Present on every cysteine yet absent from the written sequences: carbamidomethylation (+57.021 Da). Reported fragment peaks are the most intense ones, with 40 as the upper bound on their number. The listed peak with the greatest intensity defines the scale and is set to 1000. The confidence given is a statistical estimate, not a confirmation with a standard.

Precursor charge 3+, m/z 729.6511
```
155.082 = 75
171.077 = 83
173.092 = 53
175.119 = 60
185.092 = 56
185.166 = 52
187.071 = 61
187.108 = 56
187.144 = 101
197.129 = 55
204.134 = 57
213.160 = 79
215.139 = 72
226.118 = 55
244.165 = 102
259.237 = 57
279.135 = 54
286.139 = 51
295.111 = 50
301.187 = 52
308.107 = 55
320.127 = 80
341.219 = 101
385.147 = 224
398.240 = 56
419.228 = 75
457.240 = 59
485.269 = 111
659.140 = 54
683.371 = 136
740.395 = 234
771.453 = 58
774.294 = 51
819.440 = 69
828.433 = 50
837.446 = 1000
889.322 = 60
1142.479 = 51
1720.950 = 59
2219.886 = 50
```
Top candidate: TAM(ox)FCFDEGSSTPGPTSGPPK
Estimated probability: 0.99
Mods: oxidation on M3 | Calculated mass: 2185.9296 Da | Error: +0.8 ppm | Bond coverage: 11 of 20 | Protein match: Synaptopodin 2-like protein (Synpo2l, Q8BWB1) | Location: 859-879 | Protein's organism: Mus musculus | Neutral mass: 2185.931 Da
Fragment matches:
837.446: y(9)
740.395: y(8)
683.371: y(7)
485.269: y(5)
244.165: y(2)
341.219: y(3)
320.127: b(3)
419.228: y(9)++
155.082: b(2)-H2O
819.440: y(9)-H2O
187.071: int EG
889.322: b(7)
398.240: y(4)
308.107: int FC
173.092: b(2)
774.294: b(6)
286.139: int STP
295.111: int M(ox)F

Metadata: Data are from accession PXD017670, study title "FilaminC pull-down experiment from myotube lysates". Species listed for the study: Homo sapiens and Mus musculus. Peptides were generated by digestion with trypsin. Note that the instrument was Q Exactive. Where isotope peaks gave a fragment's charge, it was converted to its singly charged m/z.